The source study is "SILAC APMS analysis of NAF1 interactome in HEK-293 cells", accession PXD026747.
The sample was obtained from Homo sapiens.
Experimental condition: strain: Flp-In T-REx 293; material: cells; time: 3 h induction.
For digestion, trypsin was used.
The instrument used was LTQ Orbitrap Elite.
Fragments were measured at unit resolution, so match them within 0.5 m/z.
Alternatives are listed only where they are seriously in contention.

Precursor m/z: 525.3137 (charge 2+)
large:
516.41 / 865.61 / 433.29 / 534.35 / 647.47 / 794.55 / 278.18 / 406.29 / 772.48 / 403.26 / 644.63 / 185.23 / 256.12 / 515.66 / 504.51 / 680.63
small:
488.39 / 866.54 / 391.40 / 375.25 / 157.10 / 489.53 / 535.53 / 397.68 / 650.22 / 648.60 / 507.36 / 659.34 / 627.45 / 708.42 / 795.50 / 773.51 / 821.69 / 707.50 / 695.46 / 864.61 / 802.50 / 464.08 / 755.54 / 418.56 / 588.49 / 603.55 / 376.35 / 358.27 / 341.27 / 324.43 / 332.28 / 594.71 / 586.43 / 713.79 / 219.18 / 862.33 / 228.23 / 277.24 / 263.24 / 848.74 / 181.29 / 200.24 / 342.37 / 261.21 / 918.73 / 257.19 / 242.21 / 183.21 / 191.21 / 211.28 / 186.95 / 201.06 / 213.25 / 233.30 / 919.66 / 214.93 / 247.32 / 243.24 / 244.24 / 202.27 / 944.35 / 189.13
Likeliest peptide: AIAFLQQPR[+6.0201] (prob. 0.99)
Modified residues: a heavy SILAC label on R9
Precursor error: +0.3 ppm
Matched intensity: 65%
Bonds covered: 7 of 8
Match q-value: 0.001
Protein: Trifunctional purine biosynthetic protein adenosine-3 (GART, P22102)
Neutral mass: 1048.613 Da
Ion assignments: a2 157.10; y1 181.29; b2 185.23; a3 228.23; b3 256.12; y2-NH3 261.21; y2 278.18; y5 2+ 324.43; a4 375.25; b4 403.26; y3 406.29; y7 2+ 433.29; a5 488.39; y4 534.35; y4 isotope 535.53; b6-NH3 627.45; y5 647.47; y5 isotope 648.60; b7-NH3 755.54; b7 772.48; b7 isotope 773.51; y6 794.55; y6 isotope 795.50; y7 865.61; y7 isotope 866.54